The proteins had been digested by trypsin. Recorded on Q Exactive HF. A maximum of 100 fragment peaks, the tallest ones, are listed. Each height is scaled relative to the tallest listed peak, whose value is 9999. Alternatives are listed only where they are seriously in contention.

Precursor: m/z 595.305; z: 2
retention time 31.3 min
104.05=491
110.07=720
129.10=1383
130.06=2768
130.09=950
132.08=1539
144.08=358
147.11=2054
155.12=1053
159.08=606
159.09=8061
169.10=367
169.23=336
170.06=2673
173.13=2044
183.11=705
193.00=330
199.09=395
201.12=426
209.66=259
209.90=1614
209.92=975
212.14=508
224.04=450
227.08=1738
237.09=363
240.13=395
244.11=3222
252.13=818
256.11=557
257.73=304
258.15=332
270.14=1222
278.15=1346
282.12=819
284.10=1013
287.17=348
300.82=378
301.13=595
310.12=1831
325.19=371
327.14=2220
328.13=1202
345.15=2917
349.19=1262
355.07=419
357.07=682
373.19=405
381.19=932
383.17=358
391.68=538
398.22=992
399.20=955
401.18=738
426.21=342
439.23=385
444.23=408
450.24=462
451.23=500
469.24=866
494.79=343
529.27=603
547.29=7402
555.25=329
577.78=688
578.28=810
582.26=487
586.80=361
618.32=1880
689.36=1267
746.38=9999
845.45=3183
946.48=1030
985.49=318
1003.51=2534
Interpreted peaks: 147.11 is y1, 278.15 is y2, 349.19 is y3, 450.24 is y4, 547.29 is y5, 618.32 is y6, 689.36 is y7, 746.38 is y8, 845.45 is y9, 1003.51 is y11, 244.11 is b2, 345.15 is b3, 129.10 is y1-H2O, 130.09 is y1-NH3, 529.27 is y5-H2O, 327.14 is b3-H2O, 426.21 is b4-H2O, 586.80 is precursor-NH3++, 159.08 is internal GT, 169.10 is internal AP, 173.13 is internal TV-CO, 183.11 is internal TV-H2O, 201.12 is internal TV, 240.13 is internal AAP, 252.13 is internal APT-H2O, 258.15 is internal GTV, 270.14 is internal APT, 401.18 is internal PTAM, 104.05 is M immonium, 159.09 is W immonium
Rank 1: WGTVGAAPTAMK [secure]
Monoisotopic mass: 1188.5961 Da
Bonds covered: 11 of 11
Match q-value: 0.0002
Observed mass: 1188.595 Da